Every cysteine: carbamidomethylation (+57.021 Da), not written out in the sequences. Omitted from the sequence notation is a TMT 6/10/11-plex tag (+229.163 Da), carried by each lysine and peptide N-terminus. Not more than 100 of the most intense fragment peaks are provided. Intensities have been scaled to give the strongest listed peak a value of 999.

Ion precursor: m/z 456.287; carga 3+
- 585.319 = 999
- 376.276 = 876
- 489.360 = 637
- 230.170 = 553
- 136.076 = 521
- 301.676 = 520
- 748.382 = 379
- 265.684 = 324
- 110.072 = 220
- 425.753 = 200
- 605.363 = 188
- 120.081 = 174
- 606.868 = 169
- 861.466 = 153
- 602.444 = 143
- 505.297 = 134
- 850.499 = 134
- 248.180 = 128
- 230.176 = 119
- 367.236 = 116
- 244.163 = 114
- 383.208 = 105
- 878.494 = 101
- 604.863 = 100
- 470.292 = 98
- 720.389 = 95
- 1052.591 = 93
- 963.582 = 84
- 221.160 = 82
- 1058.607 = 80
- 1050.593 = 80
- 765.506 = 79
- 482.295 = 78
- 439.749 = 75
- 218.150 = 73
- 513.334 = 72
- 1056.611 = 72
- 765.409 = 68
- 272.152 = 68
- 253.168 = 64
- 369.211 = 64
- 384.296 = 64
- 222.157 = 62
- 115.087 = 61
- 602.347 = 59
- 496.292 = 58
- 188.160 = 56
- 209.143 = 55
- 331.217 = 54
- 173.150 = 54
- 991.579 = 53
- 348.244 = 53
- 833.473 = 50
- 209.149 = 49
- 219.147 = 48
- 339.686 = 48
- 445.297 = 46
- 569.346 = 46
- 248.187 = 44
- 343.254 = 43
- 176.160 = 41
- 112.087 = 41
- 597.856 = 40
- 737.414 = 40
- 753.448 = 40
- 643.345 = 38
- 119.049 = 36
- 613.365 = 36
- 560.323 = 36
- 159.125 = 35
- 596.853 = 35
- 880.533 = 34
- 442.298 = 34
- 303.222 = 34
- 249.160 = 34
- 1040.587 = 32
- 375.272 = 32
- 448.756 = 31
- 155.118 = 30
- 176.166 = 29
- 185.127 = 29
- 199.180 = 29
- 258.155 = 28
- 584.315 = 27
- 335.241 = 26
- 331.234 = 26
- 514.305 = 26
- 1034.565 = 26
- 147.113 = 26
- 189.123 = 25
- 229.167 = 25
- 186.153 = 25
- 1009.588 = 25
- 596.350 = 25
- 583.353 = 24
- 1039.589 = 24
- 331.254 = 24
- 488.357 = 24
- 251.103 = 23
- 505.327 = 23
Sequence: TRDYLIK, high, 99%
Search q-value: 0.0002
Peak identities: 376.276 y1+ +K, 489.360 y2+ +I, 602.444 y3+ +L, 765.506 y4+ +Y, 880.533 y5+ +D, 331.217 b1+ +T, 244.163 b2++ +R, 602.347 b3+ +D, 301.676 b3++, 765.409 b4+ +Y, 383.208 b4++, 878.494 b5+ +L, 439.749 b5++, 991.579 b6+ +I, 496.292 b6++, 470.292 b2-NH3+, 585.319 b3-NH3+, 748.382 b4-NH3+, 861.466 b5-NH3+, 303.222 a1+, 737.414 a4+, 850.499 a5+, 963.582 a6+, 112.087 Imm-R-NH3, 136.076 Imm-Y, 230.170 whole tag

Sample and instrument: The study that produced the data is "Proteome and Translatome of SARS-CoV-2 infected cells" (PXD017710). Organism(s): Homo sapiens. Recorded for this sample: run type: fraction series; material: cells; fraction: 5. The digestion used trypsin. Acquired on Q Exactive HF with HCD.